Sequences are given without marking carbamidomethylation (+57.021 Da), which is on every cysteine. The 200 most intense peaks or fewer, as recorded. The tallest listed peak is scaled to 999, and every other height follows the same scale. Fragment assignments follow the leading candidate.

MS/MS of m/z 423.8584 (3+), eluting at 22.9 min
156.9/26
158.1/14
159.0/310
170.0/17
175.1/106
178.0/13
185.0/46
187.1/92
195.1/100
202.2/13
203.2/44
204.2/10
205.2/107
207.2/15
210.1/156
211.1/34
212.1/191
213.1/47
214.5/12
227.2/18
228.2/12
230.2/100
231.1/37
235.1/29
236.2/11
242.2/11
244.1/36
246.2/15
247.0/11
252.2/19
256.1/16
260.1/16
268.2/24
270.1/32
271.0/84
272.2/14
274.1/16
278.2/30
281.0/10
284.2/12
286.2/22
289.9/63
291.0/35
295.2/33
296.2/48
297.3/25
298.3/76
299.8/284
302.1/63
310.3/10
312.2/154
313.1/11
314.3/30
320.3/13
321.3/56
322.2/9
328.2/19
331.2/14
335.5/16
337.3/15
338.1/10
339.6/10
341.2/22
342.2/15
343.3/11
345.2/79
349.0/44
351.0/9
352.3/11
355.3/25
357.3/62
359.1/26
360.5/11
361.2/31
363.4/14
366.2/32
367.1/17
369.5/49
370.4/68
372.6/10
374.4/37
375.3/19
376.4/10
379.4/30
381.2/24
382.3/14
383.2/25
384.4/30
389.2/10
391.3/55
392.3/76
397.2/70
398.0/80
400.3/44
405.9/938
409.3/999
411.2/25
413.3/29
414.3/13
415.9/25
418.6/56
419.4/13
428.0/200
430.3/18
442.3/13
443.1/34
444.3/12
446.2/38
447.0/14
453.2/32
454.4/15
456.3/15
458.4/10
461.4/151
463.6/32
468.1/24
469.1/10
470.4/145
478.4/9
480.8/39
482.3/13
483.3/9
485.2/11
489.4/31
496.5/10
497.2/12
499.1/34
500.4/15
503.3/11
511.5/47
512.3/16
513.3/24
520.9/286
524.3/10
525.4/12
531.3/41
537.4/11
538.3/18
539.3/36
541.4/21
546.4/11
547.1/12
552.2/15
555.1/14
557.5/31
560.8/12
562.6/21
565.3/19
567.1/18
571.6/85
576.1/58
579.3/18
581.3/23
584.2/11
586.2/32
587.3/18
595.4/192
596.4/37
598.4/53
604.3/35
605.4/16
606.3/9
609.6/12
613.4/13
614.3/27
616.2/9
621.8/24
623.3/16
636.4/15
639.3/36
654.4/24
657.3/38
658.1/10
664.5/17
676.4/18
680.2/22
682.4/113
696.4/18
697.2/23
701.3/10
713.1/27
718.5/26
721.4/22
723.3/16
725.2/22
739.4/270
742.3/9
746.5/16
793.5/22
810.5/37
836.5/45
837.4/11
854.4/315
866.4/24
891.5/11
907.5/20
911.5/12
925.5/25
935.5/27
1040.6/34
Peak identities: 175.1 y1 +R, 312.2 y2 +H, 409.3 y3 +P, 205.2 y3 2+, 595.4 y4 +W, 682.4 y5 +S, 739.4 y6 +G, 854.4 y7 +D, 428.0 y7 2+, 925.5 y8 +A, 520.9 y9 2+ +D, 230.2 b2 +TQ, 345.2 b3 +D, 531.3 b5 +AD, 212.1 b2-H2O, 159.0 imm. W, 596.4 y4 isotope
Candidate peptides:
* TQDADGSWPHR (prob. 0.99)
Calculated monoisotopic mass: 1268.5534 Da
Precursor mass error: -0.0 ppm
Intensity explained: 36%
Backbone bonds with an ion: 9 of 10
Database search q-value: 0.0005
Residues whose order the peaks leave open: T1-Q2

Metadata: Recorded for this sample: run type: fraction series; organism: Candidatus Nanohaloarchaeum antarcticus with Halorubrum lacusprofundi (enrichment co-culture); material: cells (whole cell protein extract); extract: SDS-PAGE gel slice, in-gel trypsin digest; fraction: gel slice 175-315 kDa. Protein digestion was performed with trypsin. Spectra were acquired on Orbitrap Fusion Lumos. The fragment scans are low resolution (about ±0.5 m/z).